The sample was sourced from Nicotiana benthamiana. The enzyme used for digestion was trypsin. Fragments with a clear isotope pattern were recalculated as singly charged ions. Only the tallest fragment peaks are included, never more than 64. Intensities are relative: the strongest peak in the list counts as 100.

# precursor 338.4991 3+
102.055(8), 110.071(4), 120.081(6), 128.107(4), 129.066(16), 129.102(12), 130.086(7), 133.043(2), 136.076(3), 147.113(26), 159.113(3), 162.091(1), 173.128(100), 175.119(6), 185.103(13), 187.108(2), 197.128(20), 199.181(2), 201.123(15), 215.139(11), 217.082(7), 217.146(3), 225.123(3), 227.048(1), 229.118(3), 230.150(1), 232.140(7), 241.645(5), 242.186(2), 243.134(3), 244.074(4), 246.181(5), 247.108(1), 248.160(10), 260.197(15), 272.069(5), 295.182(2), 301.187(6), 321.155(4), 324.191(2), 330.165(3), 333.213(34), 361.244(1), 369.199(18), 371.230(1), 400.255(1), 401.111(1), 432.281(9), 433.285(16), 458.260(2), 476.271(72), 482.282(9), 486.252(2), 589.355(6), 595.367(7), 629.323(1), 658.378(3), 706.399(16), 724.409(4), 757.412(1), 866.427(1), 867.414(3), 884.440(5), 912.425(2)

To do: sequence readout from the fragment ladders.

Taking the precursor at m/z 338.4991 with its charge of 3+, we get a neutral mass of 1012.475 Da.

Starting from water plus a proton (19.018), the y series reads from the C-terminus:
y1 175.119: +156.101 = R
y2 232.140: +57.021 = G
y3 369.199: +137.059 = H
y4 482.282: +113.083 = L/I
y5 595.367: +113.085 = L/I
y6 724.409: +129.042 = E
y7 884.440: +160.031 = C(+57.02)
MH+ exceeds the last y ion by 129.04, corresponding to E

The peptide matched here is EC[+57.0215]ELIHGR; its mass is calculated as 1012.476 Da. The mass differences alone cannot distinguish L from I.

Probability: 99%
Peak annotations: 175.12 is y1 +R | 232.14 is y2 +G | 369.20 is y3 +H | 185.10 is y3^2+ | 482.28 is y4 +I | 241.65 is y4^2+ | 595.37 is y5 +L | 724.41 is y6 +E | 884.44 is y7 +C[+57.0215] | 706.40 is y6-18 | 866.43 is y7-18 | 867.41 is y7-17 | 272.07 is b2-18 | 401.11 is b3-18 | 102.06 is a1 | 110.07 is Imm-H | 133.04 is Imm-C(cam)